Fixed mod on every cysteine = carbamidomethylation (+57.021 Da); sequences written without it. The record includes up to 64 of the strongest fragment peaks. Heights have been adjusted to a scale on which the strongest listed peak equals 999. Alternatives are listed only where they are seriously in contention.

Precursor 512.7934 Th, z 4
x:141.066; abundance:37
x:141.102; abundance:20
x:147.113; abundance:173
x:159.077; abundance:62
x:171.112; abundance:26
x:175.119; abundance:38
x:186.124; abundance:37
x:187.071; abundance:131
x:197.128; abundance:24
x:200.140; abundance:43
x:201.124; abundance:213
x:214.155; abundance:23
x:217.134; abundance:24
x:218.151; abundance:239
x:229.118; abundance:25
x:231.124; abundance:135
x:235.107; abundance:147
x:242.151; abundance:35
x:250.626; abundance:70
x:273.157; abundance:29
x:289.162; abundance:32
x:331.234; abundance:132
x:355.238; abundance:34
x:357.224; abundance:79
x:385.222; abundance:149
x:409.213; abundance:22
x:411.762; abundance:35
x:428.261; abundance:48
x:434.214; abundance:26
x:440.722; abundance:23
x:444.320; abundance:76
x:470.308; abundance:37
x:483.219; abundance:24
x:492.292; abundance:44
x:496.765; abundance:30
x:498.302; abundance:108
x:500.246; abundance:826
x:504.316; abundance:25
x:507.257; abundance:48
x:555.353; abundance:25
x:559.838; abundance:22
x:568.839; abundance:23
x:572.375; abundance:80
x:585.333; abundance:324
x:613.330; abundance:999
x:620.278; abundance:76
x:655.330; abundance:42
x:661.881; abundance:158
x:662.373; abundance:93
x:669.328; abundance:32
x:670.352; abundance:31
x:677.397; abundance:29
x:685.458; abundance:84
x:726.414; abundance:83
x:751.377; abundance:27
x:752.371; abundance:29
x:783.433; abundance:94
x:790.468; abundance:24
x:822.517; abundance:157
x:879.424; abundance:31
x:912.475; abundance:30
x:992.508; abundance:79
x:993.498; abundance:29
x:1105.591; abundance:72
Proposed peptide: DIRDILGEEGKHIQIIAK (99%)
Modifications: none; Molecular formula: C90H154N26O28; Explained intensity: 78%; Backbone bonds with an ion: 15 of 17; Protein: Pyruvate kinase (BJF96_g1219, A0A2J8CF38); Location: 236-253; Residues the ladder does not order: D1-I2, G10-K11
Fragment assignments: y1 147.11, int GE-CO 159.08, int LG 171.11, int GK 186.12, int GE 187.07, y2-H2O 200.14, a2 201.12, int IQ-CO 214.16, y2 218.15, b2 229.12, int IQ 242.15, b4++ 250.63, y3 331.23, a3 357.22, b3 385.22, y7++ 411.76, y4 444.32, b4-NH3 483.22, int HIQI 492.29, int IRDI 498.30, b4 500.25, y9++ 504.32, y5-NH3 555.35, y10-H2O++ 559.84, y10++ 568.84, y5 572.38, a5 585.33, b5 613.33, y12++ 661.88, y6 685.46, b6 726.41, b7 783.43, y7 822.52, b8 912.48

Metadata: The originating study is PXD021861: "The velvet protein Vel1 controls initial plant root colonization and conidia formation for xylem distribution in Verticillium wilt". Derived from Verticillium dahliae JR2. Recorded for this sample: strain: JR2; material: mycelium; medium: potato dextrose medium; time: 72 h growth; extract: GFP-Trap affinity pull-down. Enzymatic digestion was performed using trypsin. Source instrument: Q Exactive HF. Charge deconvolution was applied to those fragments whose charge was readable.